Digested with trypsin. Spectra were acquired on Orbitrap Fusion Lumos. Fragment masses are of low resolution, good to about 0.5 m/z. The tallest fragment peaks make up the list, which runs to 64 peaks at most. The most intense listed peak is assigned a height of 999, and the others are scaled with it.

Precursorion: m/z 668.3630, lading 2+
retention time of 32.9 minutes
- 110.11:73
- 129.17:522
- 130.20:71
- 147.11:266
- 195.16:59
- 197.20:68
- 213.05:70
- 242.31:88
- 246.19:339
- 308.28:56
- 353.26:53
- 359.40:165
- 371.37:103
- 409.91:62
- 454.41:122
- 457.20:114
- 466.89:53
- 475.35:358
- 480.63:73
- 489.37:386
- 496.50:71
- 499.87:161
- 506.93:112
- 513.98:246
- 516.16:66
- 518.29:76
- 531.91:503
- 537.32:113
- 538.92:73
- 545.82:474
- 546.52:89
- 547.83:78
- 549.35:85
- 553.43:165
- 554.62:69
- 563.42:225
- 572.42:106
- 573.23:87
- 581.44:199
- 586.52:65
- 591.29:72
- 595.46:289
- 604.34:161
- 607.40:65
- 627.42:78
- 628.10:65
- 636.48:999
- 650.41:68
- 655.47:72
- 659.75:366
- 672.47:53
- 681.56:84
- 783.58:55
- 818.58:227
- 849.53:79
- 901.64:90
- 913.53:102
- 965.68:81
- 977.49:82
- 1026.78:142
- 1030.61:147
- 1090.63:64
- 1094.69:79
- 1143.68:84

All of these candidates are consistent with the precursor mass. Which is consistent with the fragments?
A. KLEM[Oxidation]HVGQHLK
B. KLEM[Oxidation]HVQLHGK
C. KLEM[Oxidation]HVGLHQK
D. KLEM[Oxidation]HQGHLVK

KLEM[Oxidation]HQGHLVK, listed as D. Matched ions (b and y): 14 for A, 14 for B, 13 for C and 22 for D.

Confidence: firm
Peak labels: 110.11 imm H, 129.17 y1-18, 147.11 y1, 242.31 b2, 246.19 y2, 353.26 b3-18, 359.40 y3, 371.37 b3, 409.91 y7^2+, 489.37 b8^2+, 496.50 y4, 518.29 b4, 545.82 b9^2+, 547.83 y9^2+, 553.43 y5, 554.62 y5 M+1, 595.46 b10^2+ or y10-18^2+, 604.34 y10^2+, 627.42 a5, 655.47 b5, 659.75 prec-18^2+, 681.56 y6, 783.58 b6, 818.58 y7, 965.68 y8, 977.49 b8, 1090.63 b9, 1094.69 y9